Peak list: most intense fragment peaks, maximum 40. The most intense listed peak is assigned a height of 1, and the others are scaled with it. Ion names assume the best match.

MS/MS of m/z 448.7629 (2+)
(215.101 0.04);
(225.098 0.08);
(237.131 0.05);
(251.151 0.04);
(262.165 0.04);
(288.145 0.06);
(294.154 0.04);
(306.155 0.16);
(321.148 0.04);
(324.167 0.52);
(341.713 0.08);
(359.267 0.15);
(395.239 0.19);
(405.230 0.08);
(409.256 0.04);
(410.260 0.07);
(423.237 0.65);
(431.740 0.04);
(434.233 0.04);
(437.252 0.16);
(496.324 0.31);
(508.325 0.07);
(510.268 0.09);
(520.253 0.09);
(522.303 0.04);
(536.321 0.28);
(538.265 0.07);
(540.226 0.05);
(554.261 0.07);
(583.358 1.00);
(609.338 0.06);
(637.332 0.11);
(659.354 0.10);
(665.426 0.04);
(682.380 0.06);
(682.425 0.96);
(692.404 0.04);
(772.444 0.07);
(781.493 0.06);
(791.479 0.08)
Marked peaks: 359.267 -> y3 +VIK, 496.324 -> y4 +H, 583.358 -> y5 +S, 682.425 -> y6 +V, 341.713 -> y6^2, 781.493 -> y7 +V, 215.101 -> b2 +DV, 538.265 -> b5 +VSH, 637.332 -> b6 +V, 520.253 -> b5-H2O, 510.268 -> a5, 609.338 -> a6, 225.098 -> SH internal, 306.155 -> VSH-H2O internal, 324.167 -> VSH internal, 423.237 -> VVSH internal, 437.252 -> SHVI internal
Best match: DVVSHVIK
P(correct): 99%
Chemical formula: C40H69N11O12; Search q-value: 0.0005; Stretches of unproven order: I7-K8

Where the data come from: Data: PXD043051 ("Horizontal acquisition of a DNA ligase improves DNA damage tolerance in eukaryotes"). Species sampled: Adineta vaga. Sample details: material: whole animal soluble protein extract. Proteolytic enzyme: trypsin. Spectra were acquired on timsTOF Pro.